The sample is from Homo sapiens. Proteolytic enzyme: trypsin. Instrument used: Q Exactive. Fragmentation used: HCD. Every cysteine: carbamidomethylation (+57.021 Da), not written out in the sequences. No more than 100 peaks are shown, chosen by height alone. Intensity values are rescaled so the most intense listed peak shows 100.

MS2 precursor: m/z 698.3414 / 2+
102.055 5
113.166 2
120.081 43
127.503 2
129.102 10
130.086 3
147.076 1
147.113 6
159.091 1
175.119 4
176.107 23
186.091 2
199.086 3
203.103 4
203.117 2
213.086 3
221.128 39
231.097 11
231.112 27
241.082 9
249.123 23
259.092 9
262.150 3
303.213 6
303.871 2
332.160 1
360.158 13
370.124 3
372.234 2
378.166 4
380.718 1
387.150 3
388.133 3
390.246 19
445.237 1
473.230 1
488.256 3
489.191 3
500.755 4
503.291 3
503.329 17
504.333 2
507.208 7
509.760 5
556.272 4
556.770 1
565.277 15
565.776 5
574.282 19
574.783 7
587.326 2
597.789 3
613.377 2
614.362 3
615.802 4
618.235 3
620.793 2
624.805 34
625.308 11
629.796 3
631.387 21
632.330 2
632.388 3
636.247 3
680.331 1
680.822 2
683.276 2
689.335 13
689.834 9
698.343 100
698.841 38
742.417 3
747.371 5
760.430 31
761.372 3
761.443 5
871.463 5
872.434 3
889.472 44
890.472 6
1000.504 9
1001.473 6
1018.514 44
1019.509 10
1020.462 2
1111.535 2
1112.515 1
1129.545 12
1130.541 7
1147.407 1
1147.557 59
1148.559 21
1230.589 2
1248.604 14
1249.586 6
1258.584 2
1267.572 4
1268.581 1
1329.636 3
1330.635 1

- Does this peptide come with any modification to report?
  None to report.

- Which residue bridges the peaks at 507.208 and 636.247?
  The difference is 129.039, which corresponds to glutamate (E), residue mass 129.043.

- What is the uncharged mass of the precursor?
  (m/z − 1.00728) × 2 = 1394.668 Da.

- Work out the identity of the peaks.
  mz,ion
147.113,y1
303.213,y2
390.246,y3
503.329,y4
631.387,y5
760.430,y6
380.718,y6(2+)
889.472,y7
445.237,y7(2+)
1018.514,y8
509.760,y8(2+)
1147.557,y9
574.282,y9(2+)
1248.604,y10
624.805,y10(2+)
249.123,b2
378.166,b3
507.208,b4
636.247,b5
129.102,y1-H2O
130.086,y1-NH3
372.234,y3-H2O
613.377,y5-H2O
614.362,y5-NH3
742.417,y6-H2O
871.463,y7-H2O
1000.504,y8-H2O
500.755,y8-H2O(2+)
1129.545,y9-H2O
565.277,y9-H2O(2+)
1230.589,y10-H2O
615.802,y10-H2O(2+)
231.112,b2-H2O
360.158,b3-H2O
618.235,b5-H2O
221.128,a2
689.335,prec-H2O(2+)
698.343,prec(2+)
203.103,internal TE-CO
213.086,internal TE-H2O
231.097,internal TE
241.082,internal EE-H2O
259.092,internal EE
370.124,internal EEE-H2O
387.150,internal EEQ
388.133,internal EEE
102.055,Imm-E
120.081,Imm-F
504.333,y4 isotope
565.776,y9-H2O(2+) isotope
574.783,y9(2+) isotope
625.308,y10(2+) isotope
632.388,y5 isotope
689.834,prec-H2O(2+) isotope
698.841,prec(2+) isotope
890.472,y7 isotope
1019.509,y8 isotope
1130.541,y9-H2O isotope
1148.559,y9 isotope

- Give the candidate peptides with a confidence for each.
  1. FTEEEEQLSRK [99%]

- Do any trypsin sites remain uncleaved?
  Missed sites: 1, after R10.

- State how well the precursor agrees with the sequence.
  Calculation gives m/z 698.3412, hence an error of +0.3 ppm.